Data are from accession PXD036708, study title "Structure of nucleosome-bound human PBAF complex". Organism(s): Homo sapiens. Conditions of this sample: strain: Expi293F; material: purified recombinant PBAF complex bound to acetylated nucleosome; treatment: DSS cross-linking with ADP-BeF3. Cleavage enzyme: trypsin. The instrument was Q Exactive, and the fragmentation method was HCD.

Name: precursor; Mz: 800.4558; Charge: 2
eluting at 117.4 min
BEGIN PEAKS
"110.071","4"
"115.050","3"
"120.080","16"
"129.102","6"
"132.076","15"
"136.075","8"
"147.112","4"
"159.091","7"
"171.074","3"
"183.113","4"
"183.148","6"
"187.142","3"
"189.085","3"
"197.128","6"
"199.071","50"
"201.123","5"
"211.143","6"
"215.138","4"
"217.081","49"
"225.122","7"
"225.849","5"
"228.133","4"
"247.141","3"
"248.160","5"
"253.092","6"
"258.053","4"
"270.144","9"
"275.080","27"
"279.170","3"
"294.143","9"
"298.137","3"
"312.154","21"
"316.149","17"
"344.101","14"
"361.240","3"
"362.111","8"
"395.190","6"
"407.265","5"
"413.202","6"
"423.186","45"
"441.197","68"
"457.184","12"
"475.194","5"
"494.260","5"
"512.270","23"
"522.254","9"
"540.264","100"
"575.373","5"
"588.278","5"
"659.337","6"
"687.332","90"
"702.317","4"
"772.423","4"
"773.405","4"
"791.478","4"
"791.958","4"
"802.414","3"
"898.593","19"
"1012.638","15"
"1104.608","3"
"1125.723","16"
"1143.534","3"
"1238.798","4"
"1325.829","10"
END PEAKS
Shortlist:
* NC[Carbamidomethyl]SILNPLLTLLTK, probability 99%
Chemical formula: C71H126N18O21S
Monoisotopic mass: 1598.9066 Da
Precursor mass error: -5.9 ppm
Bonds covered: 9 of 13
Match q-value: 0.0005
From protein: Importin subunit alpha-7 (KPNA6, O60684)
Organism: Homo sapiens
Matched peaks:
BEGIN PEAKS
"110.071","4" none
"115.050","3" none
"120.080","16" none
"129.102","6" y1-H2O+
"132.076","15" none
"136.075","8" none
"147.112","4" y1+
"159.091","7" none
"171.074","3" none
"183.113","4" none
"183.148","6" none
"187.142","3" none
"189.085","3" none
"197.128","6" none
"199.071","50" none
"201.123","5" none
"211.143","6" none
"215.138","4" none
"217.081","49" none
"225.122","7" none
"225.849","5" none
"228.133","4" none
"247.141","3" none
"248.160","5" y2+
"253.092","6" none
"258.053","4" b2-NH3+
"270.144","9" none
"275.080","27" b2+
"279.170","3" none
"294.143","9" none
"298.137","3" none
"312.154","21" none
"316.149","17" none
"344.101","14" b3-H2O+
"361.240","3" y3+
"362.111","8" b3+
"395.190","6" none
"407.265","5" none
"413.202","6" none
"423.186","45" none
"441.197","68" none
"457.184","12" b4-H2O+
"475.194","5" b4+
"494.260","5" none
"512.270","23" none
"522.254","9" none
"540.264","100" none
"575.373","5" y5+
"588.278","5" b5+
"659.337","6" none
"687.332","90" none
"702.317","4" b6+
"772.423","4" none
"773.405","4" none
"791.478","4" none
"791.958","4" none
"802.414","3" none
"898.593","19" y8+
"1012.638","15" y9+
"1104.608","3" none
"1125.723","16" y10+
"1143.534","3" none
"1238.798","4" y11+
"1325.829","10" y12+
END PEAKS